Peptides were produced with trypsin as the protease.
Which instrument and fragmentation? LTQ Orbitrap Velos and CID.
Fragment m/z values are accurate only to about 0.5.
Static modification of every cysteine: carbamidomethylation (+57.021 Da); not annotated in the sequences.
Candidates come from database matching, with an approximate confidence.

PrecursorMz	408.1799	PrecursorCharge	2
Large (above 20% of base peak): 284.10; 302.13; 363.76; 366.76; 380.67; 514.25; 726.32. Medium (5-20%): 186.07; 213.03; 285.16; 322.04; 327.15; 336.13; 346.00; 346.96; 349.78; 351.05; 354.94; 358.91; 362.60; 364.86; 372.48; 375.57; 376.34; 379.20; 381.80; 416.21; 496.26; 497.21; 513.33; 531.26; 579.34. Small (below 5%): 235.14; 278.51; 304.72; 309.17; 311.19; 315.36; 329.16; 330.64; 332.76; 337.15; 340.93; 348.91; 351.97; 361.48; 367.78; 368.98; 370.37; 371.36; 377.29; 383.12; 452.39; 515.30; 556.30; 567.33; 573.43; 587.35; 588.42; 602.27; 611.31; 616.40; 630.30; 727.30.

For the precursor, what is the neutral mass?
That works out to 814.345 Da: (m/z − 1.00728) × 2.

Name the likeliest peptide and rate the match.
1. ANVDNPDA: 99%

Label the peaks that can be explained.
302.13 [y3]; 416.21 [y4]; 531.26 [y5]; 630.30 [y6]; 186.07 [b2]; 285.16 [b3]; 514.25 [b5]; 611.31 [b6]; 726.32 [b7]; 284.10 [y3-H2O]; 496.26 [b5-H2O]; 497.21 [b5-NH3]; 515.30 [b5 M+1]

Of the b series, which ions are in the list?
b2, b3, b5, b6 and b7.

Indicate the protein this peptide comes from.
46 kDa surface antigen (p46, P0C0J7, Mesomycoplasma hyopneumoniae), residues 409 to 416.